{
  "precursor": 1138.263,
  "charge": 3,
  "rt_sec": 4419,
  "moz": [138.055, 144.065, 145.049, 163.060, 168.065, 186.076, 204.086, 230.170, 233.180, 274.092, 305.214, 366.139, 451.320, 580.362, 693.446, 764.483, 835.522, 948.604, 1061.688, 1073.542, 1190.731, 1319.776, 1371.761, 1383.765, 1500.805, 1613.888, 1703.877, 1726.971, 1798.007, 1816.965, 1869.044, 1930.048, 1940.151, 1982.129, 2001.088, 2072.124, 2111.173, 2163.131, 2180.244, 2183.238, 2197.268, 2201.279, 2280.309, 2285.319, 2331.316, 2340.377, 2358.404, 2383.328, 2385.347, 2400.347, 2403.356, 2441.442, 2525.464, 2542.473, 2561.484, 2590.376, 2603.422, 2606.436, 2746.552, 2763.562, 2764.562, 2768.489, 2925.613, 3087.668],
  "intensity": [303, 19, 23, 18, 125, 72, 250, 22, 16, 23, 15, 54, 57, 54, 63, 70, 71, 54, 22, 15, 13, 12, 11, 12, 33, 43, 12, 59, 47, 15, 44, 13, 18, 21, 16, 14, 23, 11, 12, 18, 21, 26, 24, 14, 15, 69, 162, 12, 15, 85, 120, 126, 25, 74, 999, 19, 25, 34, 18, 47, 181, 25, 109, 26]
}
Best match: (+304.21)-N(+1054.37)STK(+304.21)EEILAALEK(+304.21)
Match confidence: 90%
PTMs: a TMTpro tag on the N-terminus, an N-glycan of composition HexNAc2Hex4 on N1, a TMTpro tag on K4 and a TMTpro tag on K13
Calculated mass: 3411.7688 Da
Intensity explained: 64%
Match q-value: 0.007
Protein match: Prosaposin (Psap, P10960)
Stretches of unproven order: S2-K4
Identified fragments: {"y(1)": 451.32, "y(2)": 580.36, "y(3)": 693.45, "y(4)": 764.48, "y(5)": 835.52, "y(6)": 948.60, "y(7)": 1061.69, "y(8)": 1190.73, "y(9)": 1319.78, "y(12)": 1940.15, "HexNAc fragment oxonium": 138.06, "HexNAc fragment oxonium": 144.07, "HexNAc-2H2O oxonium": 168.07, "HexNAc-H2O oxonium": 186.08, "HexNAc oxonium": 204.09, "HexHexNAc oxonium": 366.14, "Y0": 2358.40, "Y1": 2561.48, "Y2": 2764.56, "tag ion": 305.21}

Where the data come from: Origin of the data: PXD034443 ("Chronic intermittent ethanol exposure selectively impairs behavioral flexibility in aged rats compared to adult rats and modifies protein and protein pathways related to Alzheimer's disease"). The sample was obtained from Rattus norvegicus. Sample conditions: material: hippocampus; time: aged (70 weeks old at start); tmt mix: ethanol gavage and water gavage rats; fraction: 17. Digestion enzyme: trypsin. MS/MS acquired on Q Exactive HF.